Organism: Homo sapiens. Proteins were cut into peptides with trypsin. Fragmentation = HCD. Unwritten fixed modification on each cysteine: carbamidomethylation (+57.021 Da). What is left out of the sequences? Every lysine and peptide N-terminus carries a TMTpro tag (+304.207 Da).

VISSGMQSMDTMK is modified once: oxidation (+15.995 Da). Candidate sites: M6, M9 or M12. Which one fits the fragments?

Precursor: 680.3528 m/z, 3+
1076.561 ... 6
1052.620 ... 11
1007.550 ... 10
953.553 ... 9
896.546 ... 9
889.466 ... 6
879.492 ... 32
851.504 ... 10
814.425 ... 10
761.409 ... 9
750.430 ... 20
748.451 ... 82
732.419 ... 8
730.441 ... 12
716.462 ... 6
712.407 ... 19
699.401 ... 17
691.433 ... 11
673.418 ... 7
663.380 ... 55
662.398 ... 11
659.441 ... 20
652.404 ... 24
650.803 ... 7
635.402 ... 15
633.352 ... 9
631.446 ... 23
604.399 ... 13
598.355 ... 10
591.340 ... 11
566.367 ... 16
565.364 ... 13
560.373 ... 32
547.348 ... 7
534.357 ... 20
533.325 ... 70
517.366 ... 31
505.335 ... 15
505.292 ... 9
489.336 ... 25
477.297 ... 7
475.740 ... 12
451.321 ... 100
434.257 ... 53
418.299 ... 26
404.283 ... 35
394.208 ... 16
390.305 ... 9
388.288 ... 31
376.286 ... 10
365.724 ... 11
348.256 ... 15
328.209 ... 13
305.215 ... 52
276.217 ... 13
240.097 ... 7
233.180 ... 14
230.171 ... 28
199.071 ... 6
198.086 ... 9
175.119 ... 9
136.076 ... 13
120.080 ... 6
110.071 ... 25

The modified site is M12, giving VISSGMQSMDTM[Oxidation]K. For y2 at 598.355, y3 at 699.401 and y4 at 814.425, M12 gives a match and placement on M9 gives none. With the modification on M12 there is a fit to y2 at 598.355, y3 at 699.401 and b6 at 879.492; with it on M6 there is not.

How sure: 0.99
Explained peaks: tag ion at 305.215; a1 at 376.286; b1 at 404.283; y1 at 451.321; b2 at 517.366; y2-CH4SO at 534.357; y2 at 598.355; b3 at 604.399; y3-CH4SO at 635.402; b4-H2O at 673.418; b4 at 691.433; y3 at 699.401; b5-H2O at 730.441; b5 at 748.451; y4-CH4SO at 750.430; y4 at 814.425; b6 at 879.492; b7 at 1007.550; b8-H2O at 1076.561